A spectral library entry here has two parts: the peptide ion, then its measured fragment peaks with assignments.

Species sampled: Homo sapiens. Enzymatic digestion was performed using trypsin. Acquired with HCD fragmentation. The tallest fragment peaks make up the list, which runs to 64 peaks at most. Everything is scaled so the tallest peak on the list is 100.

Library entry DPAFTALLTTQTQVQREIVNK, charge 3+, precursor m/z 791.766
[
120.0812   8 immonium F
129.1026   14 y(1)-H2O
130.0868   5 y(1)-NH3
141.1026   7 internal PA-CO
147.1131   9 y(1)
169.0976   11 internal PA
173.0928   5 internal TA
185.0926   29 a(2)
213.0875   53 b(2)
226.1188   7
244.1301   7 y(2)-NH3
249.1231   5 internal FT
261.1562   33 y(2)
266.1140   16 b(3)-H2O
284.1246   100 b(3)
286.1763   11 internal TAL
302.1507   8 internal AFT-H2O
316.1665   7 internal PAF
320.1618   6 internal AFT
330.0760   8
360.2247   18 y(3)
399.2038   5
399.2610   6 internal TALL
403.1982   12 a(4)
431.1931   20 b(4)
473.3089   5 y(4)
474.2314   8
514.2314   8 b(5)-H2O
532.2405   12 b(5)
585.2678   12 b(6)-H2O
603.2776   13 b(6)
616.3792   7
716.3616   8 b(7)
722.4001   10 y(12)++
729.4650   11
730.4658   11
758.4564   5 y(6)
772.9239   28 y(13)++
826.3593   5
829.4628   32 y(14)++
829.5375   5
886.0083   32 y(15)++
921.5261   38 y(16)++
929.5801   6
930.5818   10
963.0453   6 y(17)-H2O++
963.5424   8 y(17)-NH3++
972.0504   58 y(17)++
985.5780   9 y(8)
1037.0814   7 y(18)-NH3++
1045.5846   35 y(18)++
1078.6599   5
1081.1041   10 y(19)++
1113.6420   10 y(9)
1185.6240   6
1214.6866   16 y(10)
1284.6852   5
1298.7067   7
1342.7511   10 y(11)
1443.7928   12 y(12)
1527.8223   5 y(13)-NH3
1544.8452   17 y(13)
1583.8812   5
1682.9409   5
]
Confidence: 0.99

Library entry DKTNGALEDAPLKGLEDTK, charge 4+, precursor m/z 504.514
[
129.1028   44 y(1)-H2O
130.0865   14 y(1)-NH3
133.0864   30
136.0760   5
147.1132   13 y(1)
149.0455   32
150.0458   4
167.0558   14
177.1124   11
183.1502   13
205.1077   5
211.1452   9
215.1397   12
221.0851   5
226.1196   4 b(2)-H2O
227.0667   5
230.1501   13 y(2)-H2O
239.0955   5
243.1344   10
245.0773   5
248.1612   65 y(2)
273.1199   5 internal TNG
281.0515   25
282.0524   30
283.0490   13
294.1829   9
299.0628   100
301.0603   46
339.2391   10 internal PLK
344.9771   11
345.9767   25
346.9734   7
358.1628   4 internal LED
359.0294   9
360.0293   10
400.9855   10
415.0368   12
416.0377   35
418.9957   10
454.2695   4
459.2825   12
465.2090   4
481.2065   9
483.2185   4
498.2311   9 b(5)-H2O
499.2200   10 b(5)-NH3
500.7898   21 y(9)++
516.2433   25 b(5)
536.3064   17 y(10)++
543.2760   9
552.2440   10
569.2698   12 b(6)-H2O
570.2556   17 b(6)-NH3
587.2822   21 b(6)
594.3263   9
649.3395   11 y(12)-H2O++
658.3426   10 y(12)++
662.3387   36 y(6)
714.8870   11 y(13)++
753.4214   19
790.4357   19 y(7)
824.4565   11
903.5104   5 y(8)
1000.5706   14 y(9)
]
Confidence: 0.99

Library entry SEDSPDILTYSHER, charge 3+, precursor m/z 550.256
[
110.0717   12 immonium H
120.0810   20
126.0552   20
129.1025   15
130.0865   7
136.0758   14 immonium Y
147.1130   11
154.0499   22
171.0765   25
171.1126   6
175.0713   7 internal DS-CO
175.1191   32 y(1)
177.1024   20
185.0921   8 internal SP
185.1648   9
189.0872   87 a(2)
199.1806   6
200.1390   15
201.1231   11
203.0670   12 internal DS
213.0871   57 internal PD
217.0821   53 b(2)
245.0763   6 internal ED
270.1815   28
281.1493   7
284.1703   6
298.1761   12
300.1189   8 internal DSP
304.1609   7 y(2)
326.1710   28 internal PDI
332.1092   12 b(3)
385.2085   7
396.6877   7 y(6)++
397.1361   8
411.2083   7
415.1461   12 internal DSPD
439.2551   7 internal PDIL
441.2209   11 y(3)
473.2348   6
500.2327   6
528.2533   38 y(4)
529.2487   7
533.2710   7
566.8155   11
567.2887   7 y(9)++
599.2767   19
606.8023   8 y(10)-H2O++
615.8103   48 y(10)++
623.3560   9
628.3630   7
659.3277   8 y(11)++
691.3151   45 y(5)
694.3572   6
712.3608   32
716.8371   9 y(12)++
723.4164   17
792.3625   100 y(6)
811.4300   7
887.4472   6
888.4274   6 y(7)-NH3
905.4473   76 y(7)
1018.5335   17 y(8)
1133.5607   14 y(9)
1230.6079   8 y(10)
]
Confidence: 0.99

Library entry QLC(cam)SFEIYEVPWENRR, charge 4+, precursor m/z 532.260
[
101.0716   6 a(1)
102.0556   13 immonium E
110.0719   16
112.0873   5 immonium R-NH3
115.0869   4
119.0497   4
120.0813   27 immonium F
129.1023   6
130.0655   12
130.0867   4
136.0759   59 immonium Y
147.1131   14
169.0972   5
170.0606   6
173.1288   39
175.1193   36 y(1)
197.1286   23 internal VP
201.1237   14
212.1404   5
214.1557   5 a(2)
215.1396   4
224.1405   4 b(2)-H2O
241.0825   7
247.1080   4
249.1603   5
258.1092   5
265.1190   15 internal YE-CO
272.1265   5
293.1139   25 internal YE
295.6421   15
379.7071   12
380.2078   31
402.1806   7 b(3)
403.1622   22
408.2110   4
420.7108   14 y(6)-NH3++
429.2230   62 y(6)++
445.2670   4 y(3)
474.2310   5
475.2415   13
478.7566   35 y(7)++
482.2391   4
483.2401   4
497.5150   4
510.2004   6
510.5379   16
527.2597   4
543.2787   61 y(8)++
591.2608   6
618.2667   4 b(5)-H2O
624.8104   100 y(9)++
681.3533   32 y(10)++
684.3305   4
701.3364   4
736.8659   6 y(11)-H2O++
740.3827   5
741.3785   5
746.3823   4
748.2990   19 b(6)-NH3
758.4044   7
759.4077   27
840.4097   25 y(6)-NH3
851.4414   5
857.4376   14 y(6)
]
Confidence: 0.99